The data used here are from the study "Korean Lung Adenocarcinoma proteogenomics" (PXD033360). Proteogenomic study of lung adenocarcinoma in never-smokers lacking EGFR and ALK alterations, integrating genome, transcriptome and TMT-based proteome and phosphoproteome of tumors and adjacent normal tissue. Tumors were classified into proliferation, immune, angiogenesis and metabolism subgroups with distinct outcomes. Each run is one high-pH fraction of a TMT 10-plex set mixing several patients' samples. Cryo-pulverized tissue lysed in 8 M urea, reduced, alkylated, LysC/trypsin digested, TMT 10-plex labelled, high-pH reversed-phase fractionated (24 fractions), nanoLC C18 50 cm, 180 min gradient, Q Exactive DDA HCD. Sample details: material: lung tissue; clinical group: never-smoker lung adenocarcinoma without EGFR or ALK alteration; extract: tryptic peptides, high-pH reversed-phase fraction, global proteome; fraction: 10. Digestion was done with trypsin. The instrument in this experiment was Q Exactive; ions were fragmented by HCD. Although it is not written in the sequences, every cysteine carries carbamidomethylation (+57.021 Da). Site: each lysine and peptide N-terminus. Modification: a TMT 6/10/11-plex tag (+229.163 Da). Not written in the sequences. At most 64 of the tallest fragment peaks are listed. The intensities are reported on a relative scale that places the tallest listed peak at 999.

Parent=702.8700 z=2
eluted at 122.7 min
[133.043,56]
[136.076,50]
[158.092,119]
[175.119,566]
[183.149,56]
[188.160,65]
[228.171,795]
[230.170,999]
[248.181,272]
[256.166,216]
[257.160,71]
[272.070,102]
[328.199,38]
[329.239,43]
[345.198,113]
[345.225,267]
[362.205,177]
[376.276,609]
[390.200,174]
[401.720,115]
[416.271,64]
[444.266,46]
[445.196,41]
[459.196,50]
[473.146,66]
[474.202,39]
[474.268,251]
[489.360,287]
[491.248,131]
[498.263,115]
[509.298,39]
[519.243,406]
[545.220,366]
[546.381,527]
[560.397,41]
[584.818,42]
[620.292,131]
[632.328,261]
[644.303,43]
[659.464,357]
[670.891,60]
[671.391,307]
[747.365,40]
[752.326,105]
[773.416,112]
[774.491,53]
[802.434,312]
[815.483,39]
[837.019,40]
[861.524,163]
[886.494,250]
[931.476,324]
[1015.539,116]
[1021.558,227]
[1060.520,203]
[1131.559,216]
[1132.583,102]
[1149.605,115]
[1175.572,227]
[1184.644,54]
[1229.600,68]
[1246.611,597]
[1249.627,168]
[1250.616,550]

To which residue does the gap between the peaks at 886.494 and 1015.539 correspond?
The gap comes to 129.045. The residue that fits is glutamate (E), residue mass 129.043.

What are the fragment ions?
175.119 y1+ +R | 345.225 y3+ +AV | 474.268 y4+ +E | 773.416 y7+ +AVE | 886.494 y8+ +I | 1015.539 y9+ +E | 390.200 b1+ +C | 519.243 b2+ +E | 632.328 b3+ +I | 802.434 b5+ +AV | 931.476 b6+ +E | 1060.520 b7+ +E | 1131.559 b8+ +A | 158.092 y1-NH3+ | 257.160 y2-NH3+ | 328.199 y3-NH3+ | 362.205 a1+ | 491.248 a2+ | 133.043 imm. C(cam) | 230.170 whole tag

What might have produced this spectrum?
CEIAVEEAVR (0.99)

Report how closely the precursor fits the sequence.
theoretical_mz=702.8714; error=-1.9 ppm.